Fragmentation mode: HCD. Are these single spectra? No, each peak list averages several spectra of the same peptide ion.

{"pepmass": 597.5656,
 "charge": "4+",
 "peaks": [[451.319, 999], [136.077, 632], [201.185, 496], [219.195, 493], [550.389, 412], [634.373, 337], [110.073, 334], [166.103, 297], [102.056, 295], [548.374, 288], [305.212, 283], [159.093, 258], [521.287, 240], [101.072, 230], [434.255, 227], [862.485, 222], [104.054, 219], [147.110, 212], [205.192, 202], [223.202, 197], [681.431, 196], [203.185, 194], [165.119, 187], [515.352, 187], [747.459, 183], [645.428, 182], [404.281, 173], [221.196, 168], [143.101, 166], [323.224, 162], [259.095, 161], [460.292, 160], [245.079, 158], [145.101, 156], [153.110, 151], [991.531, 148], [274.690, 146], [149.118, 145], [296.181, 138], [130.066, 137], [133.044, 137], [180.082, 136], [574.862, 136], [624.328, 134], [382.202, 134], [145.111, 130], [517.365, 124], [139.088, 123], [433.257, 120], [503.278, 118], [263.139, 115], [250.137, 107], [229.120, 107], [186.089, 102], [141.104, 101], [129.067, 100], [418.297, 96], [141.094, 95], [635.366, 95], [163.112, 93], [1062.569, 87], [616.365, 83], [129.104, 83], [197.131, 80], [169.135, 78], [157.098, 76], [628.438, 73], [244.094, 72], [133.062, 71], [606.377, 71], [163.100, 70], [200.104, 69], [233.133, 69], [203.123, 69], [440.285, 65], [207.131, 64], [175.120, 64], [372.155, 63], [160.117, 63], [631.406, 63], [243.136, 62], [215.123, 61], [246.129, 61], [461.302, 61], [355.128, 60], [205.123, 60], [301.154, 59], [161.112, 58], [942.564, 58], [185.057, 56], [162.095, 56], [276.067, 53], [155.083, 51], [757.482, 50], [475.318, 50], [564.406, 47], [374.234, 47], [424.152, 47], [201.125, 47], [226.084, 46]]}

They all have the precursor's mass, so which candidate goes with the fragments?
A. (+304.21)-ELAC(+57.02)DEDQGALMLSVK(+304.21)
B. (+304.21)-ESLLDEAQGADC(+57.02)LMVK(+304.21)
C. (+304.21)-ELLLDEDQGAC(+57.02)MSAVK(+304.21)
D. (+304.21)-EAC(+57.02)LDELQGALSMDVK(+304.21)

B.

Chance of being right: 0.99
Marked peaks: {"y(1)+": 451.32, "y(2)+": 550.39, "b(3)+": 634.37, "imm. E": 102.06, "cleaved tag": 305.21, "b(2)+": 521.29, "imm. Q": 101.07, "b(1)+": 434.26, "b(5)+": 862.49, "imm. M": 104.05, "y(3)+": 681.43, "b(4)+": 747.46, "b(6)+": 991.53, "imm. C(cam)": 133.04, "b(2)-H2O+": 503.28, "b(3)+ isotope": 635.37, "b(7)+": 1062.57, "b(3)-H2O+": 616.37, "int(GAD)": 244.09, "a(3)+": 606.38, "int(QGAD)": 372.16}